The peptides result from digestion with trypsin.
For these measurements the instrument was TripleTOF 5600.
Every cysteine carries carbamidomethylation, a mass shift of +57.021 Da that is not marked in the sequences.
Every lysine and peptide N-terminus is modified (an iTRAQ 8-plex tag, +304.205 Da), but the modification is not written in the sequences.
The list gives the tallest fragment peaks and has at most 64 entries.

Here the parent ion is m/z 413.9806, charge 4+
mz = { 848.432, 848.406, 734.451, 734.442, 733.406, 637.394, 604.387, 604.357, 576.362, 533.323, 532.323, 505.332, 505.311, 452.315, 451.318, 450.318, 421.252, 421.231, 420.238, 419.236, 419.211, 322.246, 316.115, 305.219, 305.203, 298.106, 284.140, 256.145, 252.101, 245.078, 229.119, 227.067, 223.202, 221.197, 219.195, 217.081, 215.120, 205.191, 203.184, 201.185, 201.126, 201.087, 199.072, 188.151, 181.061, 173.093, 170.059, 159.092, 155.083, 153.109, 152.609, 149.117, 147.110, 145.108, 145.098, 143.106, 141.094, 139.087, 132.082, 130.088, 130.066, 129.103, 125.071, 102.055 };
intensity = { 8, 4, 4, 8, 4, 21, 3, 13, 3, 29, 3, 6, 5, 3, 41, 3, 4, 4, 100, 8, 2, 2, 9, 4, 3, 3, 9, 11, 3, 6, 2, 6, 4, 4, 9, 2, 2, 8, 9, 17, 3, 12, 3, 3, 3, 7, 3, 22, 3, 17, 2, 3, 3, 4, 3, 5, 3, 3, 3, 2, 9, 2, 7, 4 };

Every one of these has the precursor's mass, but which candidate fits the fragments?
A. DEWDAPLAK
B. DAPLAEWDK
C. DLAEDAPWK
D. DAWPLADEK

C, that is, DLAEDAPWK. Tally of matched b and y ions: 2 for A, 2 for B, 8 for C and 2 for D.

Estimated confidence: confident, 99%
Fragment ions:
* 451.318 = y1
* 637.394 = y2
* 734.451 = y3
* 420.238 = b1
* 533.323 = b2
* 604.357 = b3
* 733.406 = b4
* 848.432 = b5
* 505.332 = a2
* 576.362 = a3
* 173.093 = int. AE-CO
* 201.087 = int. AE
* 217.081 = int. ED-CO
* 227.067 = int. ED-H2O
* 245.078 = int. ED
* 256.145 = int. PW-CO
* 284.140 = int. PW
* 316.115 = int. AED
* 102.055 = imm E
* 159.092 = imm W